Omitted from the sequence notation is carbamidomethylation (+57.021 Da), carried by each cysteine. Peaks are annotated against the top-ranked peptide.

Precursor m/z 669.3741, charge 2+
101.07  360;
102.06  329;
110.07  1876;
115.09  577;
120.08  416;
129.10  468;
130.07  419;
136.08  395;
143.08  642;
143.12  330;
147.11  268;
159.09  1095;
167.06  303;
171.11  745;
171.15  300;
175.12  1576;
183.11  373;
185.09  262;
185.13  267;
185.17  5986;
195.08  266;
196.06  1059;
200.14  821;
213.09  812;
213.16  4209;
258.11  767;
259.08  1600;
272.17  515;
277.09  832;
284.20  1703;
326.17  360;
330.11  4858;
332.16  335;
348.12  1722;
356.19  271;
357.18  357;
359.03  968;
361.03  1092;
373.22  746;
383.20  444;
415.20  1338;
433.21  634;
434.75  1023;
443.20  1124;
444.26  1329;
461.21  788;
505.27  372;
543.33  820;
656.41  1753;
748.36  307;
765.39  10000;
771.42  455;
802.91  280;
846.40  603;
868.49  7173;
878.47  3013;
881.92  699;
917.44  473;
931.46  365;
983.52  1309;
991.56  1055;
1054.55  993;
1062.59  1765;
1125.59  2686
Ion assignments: 115.09 (internal AA-CO) | 143.08 (internal AA) | 143.12 (internal VA-CO) | 171.11 (internal VA) | 175.12 (y1) | 185.09 (internal DP-CO) | 185.17 (a2) | 213.09 (internal DP) | 213.16 (b2) | 258.11 (internal AAD) | 284.20 (b3) | 326.17 (internal PDL) | 356.19 (y3-NH3) | 357.18 (internal VAAD) | 373.22 (y3) | 434.75 (y8++) | 444.26 (y4) | 543.33 (y5) | 656.41 (y6) | 868.49 (y8) | 983.52 (y9) | 1054.55 (y10) | 1062.59 (b11) | 1125.59 (y11)
Top candidate: LVAADPDLVAPTR (0.99)
Modifications: none | Formula: C59H100N16O19 | Calculated mass: 1336.7351 Da | Cleavages seen: 10 of 12 | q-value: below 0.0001 | Protein's organism: Frankia alni | Residues whose order the peaks leave open: L1-V2, P6-D7
Probable second peptide in the scan: EM(ox)ALLPYTASAR (2+, m/z 669.84): 277.09 (b2) | 348.12 (b3) | 461.21 (b4) | 505.27 (y5) | 765.39 (y7) | 878.47 (y8) | 991.56 (y9)

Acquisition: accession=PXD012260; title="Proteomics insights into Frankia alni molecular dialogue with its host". The material is from Frankia alni ACN14a. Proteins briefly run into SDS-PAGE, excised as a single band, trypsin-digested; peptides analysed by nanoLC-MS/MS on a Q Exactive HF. Experimental condition: strain: ACN14a. The protease used was trypsin.